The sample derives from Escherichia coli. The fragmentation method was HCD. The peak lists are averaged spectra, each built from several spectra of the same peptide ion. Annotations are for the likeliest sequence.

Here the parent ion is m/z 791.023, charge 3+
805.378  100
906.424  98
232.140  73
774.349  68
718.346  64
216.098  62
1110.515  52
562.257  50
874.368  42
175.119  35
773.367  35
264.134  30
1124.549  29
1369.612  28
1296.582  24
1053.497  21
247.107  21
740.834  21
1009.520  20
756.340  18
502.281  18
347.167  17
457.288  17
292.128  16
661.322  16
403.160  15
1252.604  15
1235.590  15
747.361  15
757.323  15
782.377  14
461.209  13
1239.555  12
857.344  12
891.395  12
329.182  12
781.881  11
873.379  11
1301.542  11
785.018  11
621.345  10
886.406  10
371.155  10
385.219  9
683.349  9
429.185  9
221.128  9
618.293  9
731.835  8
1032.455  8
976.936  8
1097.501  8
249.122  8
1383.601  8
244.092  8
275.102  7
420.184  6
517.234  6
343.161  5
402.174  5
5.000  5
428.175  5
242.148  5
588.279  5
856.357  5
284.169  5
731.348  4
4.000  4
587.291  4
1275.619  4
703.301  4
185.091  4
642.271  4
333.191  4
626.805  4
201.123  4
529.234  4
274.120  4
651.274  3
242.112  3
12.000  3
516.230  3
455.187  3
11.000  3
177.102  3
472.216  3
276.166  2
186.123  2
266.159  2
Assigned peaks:
- y(1), 175.119
- y(2), 232.140
- y(3), 347.167
- y(4), 461.209
- y(5), 562.257
- y(6), 661.322
- y(7), 718.346
- y(8), 805.378
- y(9), 906.424
- y(10), 1053.497
- y(11), 1110.515
- y(12), 1239.555
- y(13), 1296.582
- y(14), 1383.601
- y(15)^2+, 740.834
- b(2), 292.128
- b(3), 420.184
- b(8), 891.395
- y(15)-18^2+, 731.835
- b(2)-18, 274.120
- b(2)-17, 275.102
- b(3)-18, 402.174
- b(3)-17, 403.160
- b(5)-18, 587.291
- b(5)-17, 588.279
- b(6)-17, 703.301
- b(8)-18, 873.379
- b(8)-17, 874.368
- b(10)-18^2+, 529.234
- b(13)-17, 1301.542
- b(13)-17^2+, 651.274
- a(2), 264.134
- p-18^3+, 785.018
- internal PS, 185.091
- internal GK, 186.123
- internal VT, 201.123
- internal TN, 216.098
- internal FT-28, 221.128
- internal PSG, 242.112
- internal GEG, 244.092
- internal FT, 249.122
- internal PSGE, 371.155
- internal PSGEG, 428.175
Putative peptide: QYQGKN[Deamidated]GNPSGEGFTSGVTNN[Deamidated]GR [95%]
Mods: deamidation on N6 and deamidation on N21; Formula: C97H147N31O39; Calculated monoisotopic mass: 2370.0472 Da; Cleavages seen: 17 of 22; Protein: Outer membrane porin C (ompC, P06996); Stretches of unproven order: Q1-Y2, G4-N8